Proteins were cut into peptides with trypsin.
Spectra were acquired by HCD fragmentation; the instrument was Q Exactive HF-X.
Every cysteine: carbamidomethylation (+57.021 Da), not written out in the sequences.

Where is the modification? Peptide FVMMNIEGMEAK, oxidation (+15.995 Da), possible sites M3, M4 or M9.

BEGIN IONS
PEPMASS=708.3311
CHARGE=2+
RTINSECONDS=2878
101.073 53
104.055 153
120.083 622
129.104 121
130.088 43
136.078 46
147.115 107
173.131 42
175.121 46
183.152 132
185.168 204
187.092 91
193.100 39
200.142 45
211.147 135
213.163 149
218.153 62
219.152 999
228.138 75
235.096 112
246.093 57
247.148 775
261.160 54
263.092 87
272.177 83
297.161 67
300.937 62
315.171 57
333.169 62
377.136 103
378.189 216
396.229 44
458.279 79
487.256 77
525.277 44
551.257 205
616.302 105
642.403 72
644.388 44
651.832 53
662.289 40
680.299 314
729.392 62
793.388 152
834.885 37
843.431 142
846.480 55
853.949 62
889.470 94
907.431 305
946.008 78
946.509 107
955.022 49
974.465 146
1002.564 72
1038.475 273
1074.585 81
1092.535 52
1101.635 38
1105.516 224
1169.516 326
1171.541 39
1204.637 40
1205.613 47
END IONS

So it is M9: FVMMNIEGM[+15.9949]EAK. The fragment evidence, y5 at 551.257, y6 at 680.299 and y8 at 907.431, agrees with M9 but not with M4. A modification at M9 accounts for y6 at 680.299, y8 at 907.431 and y9 at 1038.475, whereas one at M3 does not.

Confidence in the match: 0.99
Peak labels: {"147.115": "y1", "218.153": "y2", "551.257": "y5", "680.299": "y6", "793.388": "y7", "907.431": "y8", "1038.475": "y9", "1169.516": "y10", "247.148": "b2", "378.189": "b3", "129.104": "y1-H2O", "130.088": "y1-NH3", "200.142": "y2-H2O", "487.256": "y5-CH4SO", "616.302": "y6-CH4SO", "662.289": "y6-H2O", "729.392": "y7-CH4SO", "843.431": "y8-CH4SO", "1105.516": "y10-CH4SO", "219.152": "a2", "228.138": "internal-NI", "235.096": "internal-MM-CO", "246.093": "internal-MN", "263.092": "internal-MM", "377.136": "internal-MMN", "104.055": "Imm-M", "120.083": "Imm-F"}